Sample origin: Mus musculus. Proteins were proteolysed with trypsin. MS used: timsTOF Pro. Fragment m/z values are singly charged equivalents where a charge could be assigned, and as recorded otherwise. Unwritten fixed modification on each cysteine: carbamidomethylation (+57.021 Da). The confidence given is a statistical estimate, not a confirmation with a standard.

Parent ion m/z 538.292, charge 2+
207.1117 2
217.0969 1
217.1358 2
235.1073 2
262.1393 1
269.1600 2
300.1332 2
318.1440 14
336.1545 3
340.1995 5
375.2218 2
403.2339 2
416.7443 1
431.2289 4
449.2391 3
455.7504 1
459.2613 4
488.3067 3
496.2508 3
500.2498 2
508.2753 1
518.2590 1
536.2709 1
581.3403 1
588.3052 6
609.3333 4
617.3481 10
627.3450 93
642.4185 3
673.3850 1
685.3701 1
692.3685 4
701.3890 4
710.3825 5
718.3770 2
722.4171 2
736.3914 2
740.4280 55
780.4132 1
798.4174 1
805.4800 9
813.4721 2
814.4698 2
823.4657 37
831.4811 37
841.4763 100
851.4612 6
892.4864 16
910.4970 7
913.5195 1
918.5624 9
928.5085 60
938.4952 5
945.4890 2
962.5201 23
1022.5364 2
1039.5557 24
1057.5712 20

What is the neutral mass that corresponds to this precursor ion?
1074.569 Da, which is the difference m/z − 1.00728 multiplied by 2.

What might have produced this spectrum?
FSTLSK[Lactyl]AHL, probability 0.90

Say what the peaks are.
269.1600  y2 +HL
340.1995  y3 +A
627.3450  y5 +SK[Lactyl]
740.4280  y6 +L
841.4763  y7 +T
928.5085  y8 +S
235.1073  b2 +FS
336.1545  b3 +T
449.2391  b4 +L
536.2709  b5 +S
736.3914  b6 +K[Lactyl]
609.3333  y5-H2O
722.4171  y6-H2O
823.4657  y7-H2O
910.4970  y8-H2O
455.7504  y8-H2O(2+)
217.0969  b2-H2O
318.1440  b3-H2O
431.2289  b4-H2O
518.2590  b5-H2O
718.3770  b6-H2O
207.1117  a2
508.2753  a5
496.2508  int. SK[Lactyl]AH

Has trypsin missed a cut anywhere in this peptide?
No missed sites.